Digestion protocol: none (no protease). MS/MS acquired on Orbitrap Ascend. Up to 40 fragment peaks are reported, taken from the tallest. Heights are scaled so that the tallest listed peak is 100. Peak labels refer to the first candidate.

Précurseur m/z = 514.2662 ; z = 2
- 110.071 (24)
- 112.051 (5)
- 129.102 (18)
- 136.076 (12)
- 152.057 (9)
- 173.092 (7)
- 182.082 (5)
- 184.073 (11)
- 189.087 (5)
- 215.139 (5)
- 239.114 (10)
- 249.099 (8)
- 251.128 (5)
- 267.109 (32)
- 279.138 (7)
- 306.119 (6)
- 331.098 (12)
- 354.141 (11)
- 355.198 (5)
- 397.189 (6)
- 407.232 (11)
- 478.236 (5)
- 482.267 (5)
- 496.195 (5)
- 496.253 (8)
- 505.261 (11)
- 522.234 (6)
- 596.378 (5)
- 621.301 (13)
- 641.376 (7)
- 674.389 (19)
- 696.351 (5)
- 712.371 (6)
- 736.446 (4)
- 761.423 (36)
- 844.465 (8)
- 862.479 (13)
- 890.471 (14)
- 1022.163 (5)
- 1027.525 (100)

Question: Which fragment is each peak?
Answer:
* 279.138 = y2 +LM(+15.99)
* 407.232 = y3 +K
* 674.389 = y6 +PAV
* 761.423 = y7 +S
* 890.471 = y8 +E
* 267.109 = b2 +HE
* 354.141 = b3 +S
* 522.234 = b5 +PA
* 621.301 = b6 +V
* 862.479 = b8 +KL
* 215.139 = y2-CH4SO
* 249.099 = b2-H2O
* 844.465 = b8-H2O
* 239.114 = a2
* 482.267 = parent-CH4SO²⁺
* 505.261 = parent-H2O²⁺
* 1027.525 = parent
* 355.198 = int. SPAV
* 110.071 = imm. H

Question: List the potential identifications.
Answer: HESPAVKLM(+15.99), probability 99%

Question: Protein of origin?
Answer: Cell division cycle 7-related protein kinase (CDC7, O00311), residues 300 to 308.

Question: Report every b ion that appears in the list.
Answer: b2, b3, b5, b6 and b8.

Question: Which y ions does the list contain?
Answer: y2, y3, y6, y7 and y8.

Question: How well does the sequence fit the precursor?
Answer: Against the calculated m/z of 514.2657, the error is +1.0 ppm.